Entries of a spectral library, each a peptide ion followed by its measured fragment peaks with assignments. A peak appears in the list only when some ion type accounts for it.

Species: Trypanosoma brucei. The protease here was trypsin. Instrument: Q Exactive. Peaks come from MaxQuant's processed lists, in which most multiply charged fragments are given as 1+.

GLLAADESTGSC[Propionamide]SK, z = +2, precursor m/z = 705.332
{102.055, 42}(immonium E) {115.087, 42}(int AA-CO) {129.103, 139}(y1-H2O) {130.087, 56}(y1-NH3) {143.082, 22}(int AA)
{143.118, 402}(a2) {147.113, 80}(y1) {157.134, 114}(int LA-CO) {159.077, 37}(int TG) {171.113, 506}(b2)
{185.129, 229}(int LA) {187.071, 48}(int AD) {227.176, 18}(int LL) {234.145, 75}(y2) {245.077, 39}(int DE)
{256.165, 33}(int LAA) {258.109, 58}(int AAD) {284.197, 806}(b3) {327.240, 90}(a4) {355.235, 191}(b4)
{371.192, 58}(int LAAD) {387.153, 19}(int AADE) {398.277, 102}(a5) {408.192, 232}(y3) {426.272, 54}(b5)
{495.227, 109}(y4) {552.246, 326}(y5) {653.292, 290}(y6) {722.313, 38}(y7-H2O) {740.326, 542}(y7)
{851.355, 109}(y8-H2O) {869.368, 398}(y8) {966.377, 72}(y9-H2O) {984.396, 774}(y9) {1055.434, 999}(y10)
{1126.471, 819}(y11) {1239.564, 63}(y12)
Confidence: 90%